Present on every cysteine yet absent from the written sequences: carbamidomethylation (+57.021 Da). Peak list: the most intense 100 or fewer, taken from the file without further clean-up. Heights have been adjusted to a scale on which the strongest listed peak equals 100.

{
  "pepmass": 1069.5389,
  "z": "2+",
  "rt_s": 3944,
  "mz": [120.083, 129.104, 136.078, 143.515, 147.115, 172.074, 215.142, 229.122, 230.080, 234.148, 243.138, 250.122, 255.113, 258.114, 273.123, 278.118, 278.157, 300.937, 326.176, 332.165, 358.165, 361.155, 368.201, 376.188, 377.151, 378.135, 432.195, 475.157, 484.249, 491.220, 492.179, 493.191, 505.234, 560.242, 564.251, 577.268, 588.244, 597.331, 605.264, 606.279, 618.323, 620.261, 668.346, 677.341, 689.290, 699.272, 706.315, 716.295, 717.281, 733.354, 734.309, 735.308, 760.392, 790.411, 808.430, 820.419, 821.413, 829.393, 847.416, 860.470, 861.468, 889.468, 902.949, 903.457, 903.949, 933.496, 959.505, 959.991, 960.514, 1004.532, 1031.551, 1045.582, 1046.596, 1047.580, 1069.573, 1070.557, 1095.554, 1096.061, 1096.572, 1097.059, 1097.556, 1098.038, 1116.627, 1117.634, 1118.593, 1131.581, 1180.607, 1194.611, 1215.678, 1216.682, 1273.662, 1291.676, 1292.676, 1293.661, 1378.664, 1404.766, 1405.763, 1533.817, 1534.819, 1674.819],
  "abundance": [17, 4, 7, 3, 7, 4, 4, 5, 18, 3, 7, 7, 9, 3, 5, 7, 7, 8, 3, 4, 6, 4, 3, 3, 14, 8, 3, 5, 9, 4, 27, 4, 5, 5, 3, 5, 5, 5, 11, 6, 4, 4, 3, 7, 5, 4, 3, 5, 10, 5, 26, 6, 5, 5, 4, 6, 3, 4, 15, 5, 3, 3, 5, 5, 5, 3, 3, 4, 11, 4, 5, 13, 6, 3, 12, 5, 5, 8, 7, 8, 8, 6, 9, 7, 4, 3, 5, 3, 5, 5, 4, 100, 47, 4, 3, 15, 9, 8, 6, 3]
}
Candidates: {"NDFDLEIPYALSYLSYSK": "very strong"}
PTMs: none | Formula: C100H144N20O32 | Intensity explained: 59% | Bond coverage: 14 of 17 | Protein: Cytochrome bb' ubiquinol oxidase (Subunit I) (cydA, A0A1D2KF79) | Location: 279-296 | Taxon: Brochothrix thermosphacta | Measured neutral mass: 2137.063 Da
Peak annotations: 147.12 [y1], 234.15 [y2], 484.25 [y4], 597.33 [y5], 760.39 [y6], 960.51 [y8], 1031.55 [y9], 1194.61 [y10], 1291.68 [y11], 1404.77 [y12], 1533.82 [y13], 230.08 [b2], 377.15 [b3], 492.18 [b4], 605.26 [b5], 734.31 [b6], 1378.66 [b12], 129.10 [y1-H2O], 1273.66 [y11-H2O], 475.16 [b4-NH3], 588.24 [b5-NH3], 716.30 [b6-H2O], 717.28 [b6-NH3], 829.39 [b7-H2O], 577.27 [a5], 706.32 [a6], 215.14 [internal-LE-CO], 229.12 [internal-DL], 243.14 [internal-LE], 332.17 [internal-PYA], 358.17 [internal-DLE], 376.19 [internal-FDL], 378.14 [internal-DFD], 491.22 [internal-DFDL], 505.23 [internal-FDLE], 120.08 [Imm-F], 136.08 [Imm-Y], 735.31 [b6 iso1], 1292.68 [y11 iso1], 1405.76 [y12 iso1], 1534.82 [y13 iso1]

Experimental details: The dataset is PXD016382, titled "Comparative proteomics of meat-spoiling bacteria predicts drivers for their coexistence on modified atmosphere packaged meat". Sample details: material: bacterial cells; medium: meat simulation medium; time: exponential growth phase. For digestion, trypsin was used. Fragmentation by HCD; spectra measured on Q Exactive HF-X.